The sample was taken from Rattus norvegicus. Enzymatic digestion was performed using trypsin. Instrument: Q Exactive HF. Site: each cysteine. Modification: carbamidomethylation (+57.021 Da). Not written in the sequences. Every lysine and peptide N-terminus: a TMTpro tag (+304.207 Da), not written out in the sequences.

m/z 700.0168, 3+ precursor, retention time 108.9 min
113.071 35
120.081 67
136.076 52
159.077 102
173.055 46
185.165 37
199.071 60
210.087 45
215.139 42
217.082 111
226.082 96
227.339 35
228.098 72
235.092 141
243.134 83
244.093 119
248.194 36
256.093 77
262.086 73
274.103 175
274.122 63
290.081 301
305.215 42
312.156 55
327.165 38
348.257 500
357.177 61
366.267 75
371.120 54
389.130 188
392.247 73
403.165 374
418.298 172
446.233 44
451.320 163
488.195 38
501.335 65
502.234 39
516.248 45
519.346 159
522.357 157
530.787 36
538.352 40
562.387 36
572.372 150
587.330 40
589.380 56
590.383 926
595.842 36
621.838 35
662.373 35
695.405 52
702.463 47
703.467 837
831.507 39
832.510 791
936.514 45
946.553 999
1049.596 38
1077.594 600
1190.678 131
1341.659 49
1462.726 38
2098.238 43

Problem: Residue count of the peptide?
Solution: Number of residues: 16.

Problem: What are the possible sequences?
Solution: ITALENMLCELVDGTD - secure

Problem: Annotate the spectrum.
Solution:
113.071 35 none
120.081 67 none
136.076 52 none
159.077 102 internal GT
173.055 46 internal DG
185.165 37 none
199.071 60 none
210.087 45 none
215.139 42 internal LE-CO
217.082 111 y2-H2O
226.082 96 internal EN-H2O
227.339 35 none
228.098 72 none
235.092 141 y2
243.134 83 internal LE
244.093 119 internal EN
248.194 36 none
256.093 77 none
262.086 73 internal CE-CO
274.103 175 y3-H2O
274.122 63 internal LC
290.081 301 internal CE
305.215 42 intact tag
312.156 55 none
327.165 38 none
348.257 500 none
357.177 61 internal LEN
366.267 75 none
371.120 54 none
389.130 188 y4-H2O
392.247 73 none
403.165 374 internal LCE
418.298 172 b1
446.233 44 none
451.320 163 none
488.195 38 y5-H2O
501.335 65 b2-H2O
502.234 39 internal CELV
516.248 45 internal LCEL
519.346 159 b2
522.357 157 none
530.787 36 none
538.352 40 none
562.387 36 a3
572.372 150 b3-H2O
587.330 40 none
589.380 56 none
590.383 926 b3
595.842 36 none
621.838 35 none
662.373 35 none
695.405 52 none
702.463 47 none
703.467 837 b4
831.507 39 none
832.510 791 b5
936.514 45 none
946.553 999 b6
1049.596 38 a7
1077.594 600 b7
1190.678 131 b8
1341.659 49 none
1462.726 38 b10-NH3
2098.238 43 none

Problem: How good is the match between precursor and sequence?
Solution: -0.4 ppm, based on a calculated m/z of 700.0171.

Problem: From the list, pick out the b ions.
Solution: b1, b2, b3, b4, b5, b6, b7 and b8.